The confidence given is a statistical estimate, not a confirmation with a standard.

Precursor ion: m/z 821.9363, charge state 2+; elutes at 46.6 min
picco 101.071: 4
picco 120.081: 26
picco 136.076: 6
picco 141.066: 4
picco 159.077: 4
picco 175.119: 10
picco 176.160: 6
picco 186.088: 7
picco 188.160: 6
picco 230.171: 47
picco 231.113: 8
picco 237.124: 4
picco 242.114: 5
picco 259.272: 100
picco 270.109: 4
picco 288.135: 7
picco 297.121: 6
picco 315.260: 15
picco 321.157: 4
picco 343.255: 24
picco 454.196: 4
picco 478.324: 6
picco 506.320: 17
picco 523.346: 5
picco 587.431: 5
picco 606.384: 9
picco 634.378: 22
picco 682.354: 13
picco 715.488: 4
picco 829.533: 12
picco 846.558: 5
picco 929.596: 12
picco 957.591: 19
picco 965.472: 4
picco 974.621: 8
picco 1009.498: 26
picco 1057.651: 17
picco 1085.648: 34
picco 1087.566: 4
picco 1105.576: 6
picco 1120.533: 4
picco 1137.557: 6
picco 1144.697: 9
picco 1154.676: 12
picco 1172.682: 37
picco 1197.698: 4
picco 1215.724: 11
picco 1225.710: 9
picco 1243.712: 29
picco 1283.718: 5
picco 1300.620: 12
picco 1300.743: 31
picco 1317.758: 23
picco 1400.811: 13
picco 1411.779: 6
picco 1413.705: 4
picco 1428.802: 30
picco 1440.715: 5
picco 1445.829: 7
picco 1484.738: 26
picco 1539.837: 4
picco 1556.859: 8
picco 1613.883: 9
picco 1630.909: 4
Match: (tmt)-LYQPTEGSVTYR
Probability correct: 99%
Mods: a TMT 6/10/11-plex tag on the N-terminus | Backbone bonds with an ion: 6 of 11 | Source protein: Putative oligopeptide transport ATP-binding protein YkfD (ykfD, C0SP98) | Observed mass: 1641.858 Da | Order not fixed by the main ion series: P4-E6, G7-S8, V9-Y11
What each peak is: y(1) (175.12), y(6) (682.35), y(9) (1009.50), y(10) (1137.56), y(11) (1300.62), b(1) (343.26), b(2) (506.32), b(3) (634.38), b(8) (1105.58), y(2)-NH3 (321.16), y(10)-NH3 (1120.53), b(8)-H2O (1087.57), a(1) (315.26), a(2) (478.32), a(3) (606.38), imm(Q) (101.07), imm(Y) (136.08), whole tag (230.17)

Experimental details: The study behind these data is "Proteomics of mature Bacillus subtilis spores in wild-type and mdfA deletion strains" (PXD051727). Sample from Bacillus subtilis PY79. Sample conditions: strain: PY79; material: mature spores; extract: high pH reversed-phase peptide fraction; fraction: 3. Digested with trypsin. Recorded on Orbitrap Fusion.